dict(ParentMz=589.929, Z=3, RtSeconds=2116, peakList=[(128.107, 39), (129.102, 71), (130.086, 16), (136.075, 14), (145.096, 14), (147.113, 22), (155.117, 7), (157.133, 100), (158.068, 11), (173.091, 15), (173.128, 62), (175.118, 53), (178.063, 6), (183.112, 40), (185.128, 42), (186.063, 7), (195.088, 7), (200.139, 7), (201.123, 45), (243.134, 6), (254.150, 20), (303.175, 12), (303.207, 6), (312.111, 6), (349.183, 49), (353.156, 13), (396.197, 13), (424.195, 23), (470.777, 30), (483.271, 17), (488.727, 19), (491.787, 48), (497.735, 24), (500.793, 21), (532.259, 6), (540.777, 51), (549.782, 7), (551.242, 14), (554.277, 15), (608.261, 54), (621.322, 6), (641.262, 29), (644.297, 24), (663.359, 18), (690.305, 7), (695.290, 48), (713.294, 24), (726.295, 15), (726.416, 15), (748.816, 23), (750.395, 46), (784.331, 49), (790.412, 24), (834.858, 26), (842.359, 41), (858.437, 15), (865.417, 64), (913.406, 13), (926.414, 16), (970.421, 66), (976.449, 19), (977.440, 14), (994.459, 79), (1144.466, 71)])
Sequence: VTAASGHC[+71.0371]GAFSGSDSSR 0.90
Formula: C70H110N24O28S
Intensity explained: 45%
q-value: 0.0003
Source protein: Constitutive coactivator of PPAR-gamma-like protein 1 (FAM120A, Q6A0A9)
Position in protein: 910-927
Species: Mus musculus
Residues the ladder does not order: S5-G6, S14-D15
Peak identities: 145.096 [TA-CO internal] | 173.091 [TA internal] | 173.128 [a_2] | 175.118 [y_1] | 183.112 [b_2-H2O] | 195.088 [GH internal] | 201.123 [b_2] | 254.150 [b_3-H2O] | 312.111 [HC[+71.0371] internal] | 349.183 [y_3] | 353.156 [ASGH internal] | 551.242 [y_5] | 608.261 [y_6] | 641.262 [y_12++] | 695.290 [y_7] | 713.294 [y_14++] | 748.816 [y_15++] | 784.331 [y_16++] | 834.858 [y_17++] | 842.359 [y_8] | 913.406 [y_9] | 926.414 [b_10] | 970.421 [y_10] | 1144.466 [y_11]

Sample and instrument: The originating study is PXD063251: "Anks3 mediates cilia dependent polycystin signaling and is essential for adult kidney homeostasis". Sample source (organism): Mus musculus. Sample details: strain: Pkd1 flox/flox; Pax8rtTA; TetOCre; material: primary kidney cell culture; extract: anti-Anks3 immunoprecipitate, 75 kDa gel band. Enzymatic digestion was performed using trypsin. The data come from Q Exactive Plus.